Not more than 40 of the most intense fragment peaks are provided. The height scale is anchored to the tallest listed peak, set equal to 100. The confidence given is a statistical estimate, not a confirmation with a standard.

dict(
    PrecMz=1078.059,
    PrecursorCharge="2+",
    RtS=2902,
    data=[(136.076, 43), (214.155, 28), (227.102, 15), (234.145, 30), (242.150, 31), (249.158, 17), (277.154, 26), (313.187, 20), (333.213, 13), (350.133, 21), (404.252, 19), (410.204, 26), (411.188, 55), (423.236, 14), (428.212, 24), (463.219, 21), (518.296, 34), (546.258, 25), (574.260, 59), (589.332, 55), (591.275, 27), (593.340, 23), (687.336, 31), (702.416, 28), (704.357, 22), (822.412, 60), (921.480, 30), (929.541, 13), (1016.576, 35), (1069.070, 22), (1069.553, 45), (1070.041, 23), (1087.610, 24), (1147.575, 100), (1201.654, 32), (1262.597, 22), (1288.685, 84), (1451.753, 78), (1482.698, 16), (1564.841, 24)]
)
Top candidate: QLADYLYSNASNLLANAVSK, probability 0.99
Molecular formula: C95H151N25O32; Share of listed intensity explained: 69%; Protein match: Uncharacterized protein (Celly_2654, F0R9X6); Taxon: Cellulophaga lytica; Precursor neutral mass: 2154.103 Da
Fragment matches: y2 (234.145); y3 (333.213); y4 (404.252); y5 (518.296); y6 (589.332); y7 (702.416); y9 (929.541); y10 (1016.576); y11 (1087.610); y12 (1201.654); y13 (1288.685); y14 (1451.753); y15 (1564.841); b2 (242.150); b3 (313.187); b4 (428.212); b5 (591.275); b6 (704.357); b4-H2O (410.204); b4-NH3 (411.188); b6-NH3 (687.336); a2 (214.155); precursor-NH3(2+) (1069.553); YL-CO internal (249.158); YL internal (277.154); ADY internal (350.133); LADY internal (463.219); imm(Y) (136.076)

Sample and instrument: The study's record names Cellulophaga lytica and Pseudosulfitobacter pseudonitzschiae. The digest was prepared with trypsin. Acquisition: HCD on Orbitrap Exploris 480.